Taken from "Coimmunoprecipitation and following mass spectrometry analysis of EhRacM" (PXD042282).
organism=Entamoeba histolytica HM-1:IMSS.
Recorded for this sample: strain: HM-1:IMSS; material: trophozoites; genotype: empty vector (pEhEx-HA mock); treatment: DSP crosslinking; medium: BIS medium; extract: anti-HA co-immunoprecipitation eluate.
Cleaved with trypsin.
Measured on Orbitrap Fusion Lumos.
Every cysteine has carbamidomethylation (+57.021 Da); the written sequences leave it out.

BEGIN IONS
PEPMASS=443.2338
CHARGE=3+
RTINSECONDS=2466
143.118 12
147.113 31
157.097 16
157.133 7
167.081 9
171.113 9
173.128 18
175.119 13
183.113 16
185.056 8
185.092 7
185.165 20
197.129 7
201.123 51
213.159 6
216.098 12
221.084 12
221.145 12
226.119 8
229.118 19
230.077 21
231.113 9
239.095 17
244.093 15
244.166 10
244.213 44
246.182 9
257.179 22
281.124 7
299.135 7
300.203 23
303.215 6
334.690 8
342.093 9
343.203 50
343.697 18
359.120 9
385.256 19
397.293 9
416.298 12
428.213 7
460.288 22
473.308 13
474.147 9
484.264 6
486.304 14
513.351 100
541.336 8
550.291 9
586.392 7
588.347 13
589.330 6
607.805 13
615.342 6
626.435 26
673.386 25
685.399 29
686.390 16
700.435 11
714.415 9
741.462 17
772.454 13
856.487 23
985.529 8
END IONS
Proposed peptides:
* LDNEDDLPLRK	firm, 99%
PTMs: none
Monoisotopic mass: 1326.6779 Da
Error: +1.2 ppm
Matched intensity: 35%
Cleavages seen: 10 of 10
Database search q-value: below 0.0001
Source protein: Calcium-regulated actin-bundling protein C-terminal domain-containing protein (EHI_004550, C4LYR5)
Species: Entamoeba histolytica
Residues whose order the peaks leave open: none
Marked peaks:
147.113 → y1
201.123 → a2
229.118 → b2
257.179 → y4 2+
303.215 → y2
359.120 → int(DNE)
416.298 → y3
474.147 → int(DNED)
484.264 → y8-H2O 2+
513.351 → y4
550.291 → y9 2+
607.805 → y10 2+
626.435 → y5
741.462 → y6
856.487 → y7
985.529 → y8